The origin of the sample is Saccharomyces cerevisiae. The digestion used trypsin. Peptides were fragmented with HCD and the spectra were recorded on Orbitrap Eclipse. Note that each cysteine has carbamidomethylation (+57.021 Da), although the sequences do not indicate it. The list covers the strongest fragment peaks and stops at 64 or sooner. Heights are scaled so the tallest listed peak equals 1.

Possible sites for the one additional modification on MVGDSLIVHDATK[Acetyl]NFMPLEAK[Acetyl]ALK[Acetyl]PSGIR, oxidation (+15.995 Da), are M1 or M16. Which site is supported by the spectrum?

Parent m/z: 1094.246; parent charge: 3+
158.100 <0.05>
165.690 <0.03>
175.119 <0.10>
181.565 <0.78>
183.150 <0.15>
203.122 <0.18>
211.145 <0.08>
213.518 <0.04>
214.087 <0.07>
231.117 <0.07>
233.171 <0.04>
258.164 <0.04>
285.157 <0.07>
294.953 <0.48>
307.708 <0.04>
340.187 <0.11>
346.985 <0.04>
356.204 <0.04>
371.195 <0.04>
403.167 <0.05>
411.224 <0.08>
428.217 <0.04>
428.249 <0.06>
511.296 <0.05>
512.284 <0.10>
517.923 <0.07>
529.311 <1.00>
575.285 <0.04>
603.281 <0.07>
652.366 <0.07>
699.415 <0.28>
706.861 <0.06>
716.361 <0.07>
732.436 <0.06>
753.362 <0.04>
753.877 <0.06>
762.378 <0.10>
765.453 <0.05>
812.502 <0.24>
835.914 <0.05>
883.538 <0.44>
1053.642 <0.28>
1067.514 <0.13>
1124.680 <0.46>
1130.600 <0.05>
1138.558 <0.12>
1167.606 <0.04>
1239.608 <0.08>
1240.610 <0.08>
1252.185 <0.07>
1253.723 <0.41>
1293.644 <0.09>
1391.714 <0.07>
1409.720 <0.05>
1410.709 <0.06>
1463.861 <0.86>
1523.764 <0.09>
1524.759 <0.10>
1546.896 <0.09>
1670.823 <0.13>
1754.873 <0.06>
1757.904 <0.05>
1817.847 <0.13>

When tested against b10 at 1067.514, b11 at 1138.558 and b15 at 1670.823, the placement at M16 holds and the placement at M1 does not. The site of modification is M16; the peptide is MVGDSLIVHDATK[Acetyl]NFM[Oxidation]PLEAK[Acetyl]ALK[Acetyl]PSGIR.

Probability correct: 90%
Fragment annotation: 529.311 = y5 | 1463.861 = y13 | 1124.680 = y10 | 883.538 = y8 | 1253.723 = y11 | 699.415 = y6 | 1053.642 = y9 | 812.502 = y7 | 203.122 = a2 | 183.150 = int(PL-CO) | 1817.847 = b16 | 1670.823 = b15 | 1067.514 = b10 | 1138.558 = b11 | 340.187 = int(PLE) | 175.119 = y1 | 1524.759 = b14 isotope | 762.378 = b14^2+ | 512.284 = y5-NH3 | 1523.764 = b14 | 1546.896 = y14-CH4SO | 211.145 = int(PL) | 1240.610 = b12 isotope | 1239.608 = b12 | 411.224 = int(PLEA) | 603.281 = b6 | 716.361 = b7 | 285.157 = int(K[Acetyl]N) | 652.366 = int(PLEAK[Acetyl]A) | 1391.714 = b13-H2O | 231.117 = b2 | 732.436 = y13^2+ | 1409.720 = b13 | 835.914 = b15^2+ | 403.167 = b4 | 511.296 = y5-H2O | 371.195 = int(EAK[Acetyl]) | 575.285 = a6